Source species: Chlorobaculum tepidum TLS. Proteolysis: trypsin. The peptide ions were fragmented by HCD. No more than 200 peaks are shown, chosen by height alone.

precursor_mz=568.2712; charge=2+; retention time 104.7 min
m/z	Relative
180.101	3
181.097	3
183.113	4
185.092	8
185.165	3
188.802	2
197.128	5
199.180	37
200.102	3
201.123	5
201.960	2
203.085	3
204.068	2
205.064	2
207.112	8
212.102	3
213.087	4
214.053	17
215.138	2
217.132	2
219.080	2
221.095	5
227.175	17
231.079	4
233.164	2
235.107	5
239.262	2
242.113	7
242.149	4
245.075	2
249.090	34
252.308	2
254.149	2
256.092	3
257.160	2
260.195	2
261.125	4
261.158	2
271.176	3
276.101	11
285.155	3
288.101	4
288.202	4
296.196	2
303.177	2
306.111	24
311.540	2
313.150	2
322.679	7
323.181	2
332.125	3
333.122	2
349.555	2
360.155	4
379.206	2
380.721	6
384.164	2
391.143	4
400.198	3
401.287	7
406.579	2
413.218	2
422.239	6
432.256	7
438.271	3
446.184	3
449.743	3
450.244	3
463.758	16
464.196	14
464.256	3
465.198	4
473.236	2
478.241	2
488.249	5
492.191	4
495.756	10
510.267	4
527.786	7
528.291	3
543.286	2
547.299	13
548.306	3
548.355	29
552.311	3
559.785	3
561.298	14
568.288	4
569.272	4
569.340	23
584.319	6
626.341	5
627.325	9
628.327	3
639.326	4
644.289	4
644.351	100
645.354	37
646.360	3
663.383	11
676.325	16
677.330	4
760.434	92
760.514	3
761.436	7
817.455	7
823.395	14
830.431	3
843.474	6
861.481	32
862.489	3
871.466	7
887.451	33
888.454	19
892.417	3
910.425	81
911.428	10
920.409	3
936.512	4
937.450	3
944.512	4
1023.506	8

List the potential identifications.
TM(+15.99)GWPPFAGR
How sure: very high, 99%
Competing matches: none found

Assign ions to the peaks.
303.177: y3 | 450.244: y4 | 547.299: y5 | 644.351: y6 | 322.679: y6^2 | 830.431: y7 | 887.451: y8 | 249.090: b2 | 306.111: b3 | 492.191: b4 | 627.325: y6-17 | 185.092: b2-64 | 231.079: b2-18 | 242.113: b3-64 | 288.101: b3-18 | 221.095: a2 | 464.196: a4 | 391.143: int M(+15.99)GW | 413.218: int PPFA | 323.181: y6^2 isotope | 465.198: a4 isotope | 548.306: y5 isotope | 628.327: y6-17 isotope | 645.354: y6 isotope | 646.360: y6 2nd isotope | 888.454: y8 isotope
Likely co-fragmented peptide: GAM(+15.99)TPDFIIR (2+, m/z 568.79): 276.101: b3 | 288.202: y2 | 401.287: y3 | 548.355: y4 | 663.383: y5 | 760.434: y6 | 861.481: y7